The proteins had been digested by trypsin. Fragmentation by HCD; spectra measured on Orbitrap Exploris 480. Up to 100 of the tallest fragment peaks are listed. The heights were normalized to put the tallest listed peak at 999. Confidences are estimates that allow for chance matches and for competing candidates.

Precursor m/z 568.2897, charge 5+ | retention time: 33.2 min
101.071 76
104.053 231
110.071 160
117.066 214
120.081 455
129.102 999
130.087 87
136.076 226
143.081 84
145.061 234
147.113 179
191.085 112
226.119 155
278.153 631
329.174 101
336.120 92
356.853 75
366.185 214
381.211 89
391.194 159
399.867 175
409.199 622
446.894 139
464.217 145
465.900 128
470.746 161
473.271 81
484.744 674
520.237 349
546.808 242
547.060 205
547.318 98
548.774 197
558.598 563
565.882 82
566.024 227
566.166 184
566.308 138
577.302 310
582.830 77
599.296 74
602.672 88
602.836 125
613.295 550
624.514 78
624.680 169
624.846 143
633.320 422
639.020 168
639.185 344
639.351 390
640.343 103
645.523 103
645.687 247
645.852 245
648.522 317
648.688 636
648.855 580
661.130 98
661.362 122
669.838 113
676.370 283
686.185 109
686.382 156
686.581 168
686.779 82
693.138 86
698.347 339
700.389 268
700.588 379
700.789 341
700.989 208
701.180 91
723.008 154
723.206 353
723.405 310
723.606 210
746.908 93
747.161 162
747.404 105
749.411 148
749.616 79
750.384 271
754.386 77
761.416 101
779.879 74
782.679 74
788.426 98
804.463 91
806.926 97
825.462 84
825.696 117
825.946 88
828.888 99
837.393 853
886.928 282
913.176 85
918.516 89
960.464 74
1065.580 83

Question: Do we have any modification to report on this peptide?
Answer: Modifications to report: none.

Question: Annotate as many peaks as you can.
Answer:
147.113  y1 +K
278.153  y2 +M
464.217  y4 +AD
577.302  y5 +I
676.370  y6 +V
804.463  y7 +K
918.516  y8 +N
1065.580  y9 +F
582.830  y10²⁺ +V
640.343  y11²⁺ +D
750.384  y13²⁺ +GY
806.926  y14²⁺ +L
484.744  b8²⁺
548.774  b9²⁺ +Q
366.185  b9³⁺
613.295  b10²⁺ +E
409.199  b10³⁺
669.838  b11²⁺ +L
446.894  b11³⁺
698.347  b12²⁺ +G
465.900  b12³⁺
779.879  b13²⁺ +Y
837.393  b14²⁺ +D
558.598  b14³⁺
886.928  b15²⁺ +V
960.464  b16²⁺ +F
754.386  b19³⁺ +NKV
129.102  y1-H2O
130.087  y1-NH3
336.120  int. GYD
101.071  immonium Q
104.053  immonium M
110.071  immonium H
120.081  immonium F
136.076  immonium Y

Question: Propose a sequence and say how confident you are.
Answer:
  FRGRENAHQELGYDVFNKVIADMK	confident, 99%

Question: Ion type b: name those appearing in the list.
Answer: b8, b9, b10, b11, b12, b13, b14, b15, b16 and b19.

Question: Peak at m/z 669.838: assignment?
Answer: The ion at m/z 669.838 is b11²⁺, corresponding to the first 11 residues (FRGRENAHQEL), charge 2+.

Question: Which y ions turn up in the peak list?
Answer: y1, y2, y4, y5, y6, y7, y8, y9, y10, y11, y13 and y14.